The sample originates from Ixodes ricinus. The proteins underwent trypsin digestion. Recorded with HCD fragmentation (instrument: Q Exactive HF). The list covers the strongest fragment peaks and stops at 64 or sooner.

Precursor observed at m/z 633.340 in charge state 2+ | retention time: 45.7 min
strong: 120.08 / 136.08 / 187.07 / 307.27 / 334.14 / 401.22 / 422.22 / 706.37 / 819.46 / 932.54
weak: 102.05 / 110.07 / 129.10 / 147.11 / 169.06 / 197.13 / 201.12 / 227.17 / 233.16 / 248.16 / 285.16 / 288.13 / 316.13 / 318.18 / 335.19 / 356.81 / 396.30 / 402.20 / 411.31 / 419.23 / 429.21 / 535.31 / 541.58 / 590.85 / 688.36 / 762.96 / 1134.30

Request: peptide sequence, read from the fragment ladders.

The precursor has m/z 633.340 and charge 2+, which gives a neutral mass of 1264.665 Da.

The y series is read from the C-terminus and starts from water plus a proton (19.018):
y1 147.11: +128.09 = K
y2 248.16: +101.05 = T
y3 335.19: +87.03 = S
y4 422.22: +87.03 = S
y5 535.31: +113.09 = L/I
y7 706.37: +171.06 = a gap that could be G + N
y8 819.46: +113.09 = L/I
y9 932.54: +113.08 = L/I
Intact peptide (MH+) less the final y ion: 333.13 = a gap that could be F + W, or M(+15.99) + W

Take a proton (1.007) as the start and read the b series from the N-terminus:
b(n) 187.07: +186.06 = a gap that could be W, or A + D, or E + G
b(n) 334.14: +147.07 = F

What the steps support is {186.06}FLL{171.06}LSSTK; they leave the rest open. Read L as L or I.

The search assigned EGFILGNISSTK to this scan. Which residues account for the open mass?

The gap of 186.06 is EG, calculated 186.064.
The gap of 171.06 is GN, calculated 171.064.
The peptide's calculated mass is 1264.666 Da.

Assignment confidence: 0.99
Marked peaks: a1 (102.05); F immonium (120.08); y1-H2O (129.10); y1 (147.11); b2-H2O (169.06); b2 (187.07); internal IS (201.12); internal IL (227.17); y2 (248.16); internal LGN (285.16); b3-H2O (316.13); internal GFI (318.18); b3 (334.14); y3 (335.19); y4 (422.22); b4-H2O (429.21); y5 (535.31); y7-H2O (688.36); y7 (706.37); y8 (819.46); y9 (932.54)